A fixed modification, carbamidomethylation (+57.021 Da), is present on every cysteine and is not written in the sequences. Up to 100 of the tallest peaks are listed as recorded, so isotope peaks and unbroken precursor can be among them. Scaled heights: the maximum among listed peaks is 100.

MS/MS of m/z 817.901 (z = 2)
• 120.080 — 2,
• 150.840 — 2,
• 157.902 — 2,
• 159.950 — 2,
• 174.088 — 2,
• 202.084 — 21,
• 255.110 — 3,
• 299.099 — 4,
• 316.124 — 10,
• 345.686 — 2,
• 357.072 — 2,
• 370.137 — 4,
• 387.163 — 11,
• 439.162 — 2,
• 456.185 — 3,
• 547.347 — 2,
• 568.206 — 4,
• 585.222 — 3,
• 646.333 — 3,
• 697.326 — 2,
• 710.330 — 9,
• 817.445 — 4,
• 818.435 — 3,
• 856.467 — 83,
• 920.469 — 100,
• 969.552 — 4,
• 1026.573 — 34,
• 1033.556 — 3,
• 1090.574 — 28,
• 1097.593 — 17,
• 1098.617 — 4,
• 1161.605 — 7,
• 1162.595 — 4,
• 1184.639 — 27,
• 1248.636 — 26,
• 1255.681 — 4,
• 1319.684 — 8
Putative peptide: NSNASAGLPLGFM[Oxidation]SPR
Estimated confidence: secure
Calculated monoisotopic mass: 1633.7882 Da | Matched intensity: 89% | Protein: Transcription elongation factor SPT5 (LOC113493058, A0A7E5VEG3) | Residues: 712-727 | Neutral mass: 1633.787 Da | Residues whose order the peaks leave open: N1-S2, P9-L10, G11-R16
Identified fragments: 120.080 = immonium F, 174.088 = a2, 202.084 = b2, 299.099 = b3-NH3, 316.124 = b3, 370.137 = b4-NH3, 387.163 = b4, 439.162 = int GFM[Oxidation]S, 456.185 = b5-H2O, 585.222 = b7-NH3, 646.333 = y6-CH4SO, 697.326 = b8-H2O, 710.330 = y6, 856.467 = y8-CH4SO, 920.469 = y8, 969.552 = y9-CH4SO, 1026.573 = y10-CH4SO, 1033.556 = y9, 1090.574 = y10, 1161.605 = y11, 1184.639 = y12-CH4SO, 1248.636 = y12, 1255.681 = y13-CH4SO, 1319.684 = y13

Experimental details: The study covers Spodoptera frugiperda and Trichoplusia ni. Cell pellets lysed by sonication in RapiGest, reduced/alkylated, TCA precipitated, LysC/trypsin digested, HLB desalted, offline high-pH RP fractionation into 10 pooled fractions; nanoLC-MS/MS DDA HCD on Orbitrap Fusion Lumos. The proteins were cleaved with trypsin. Fragment m/z values are singly charged equivalents where a charge could be assigned, and as recorded otherwise.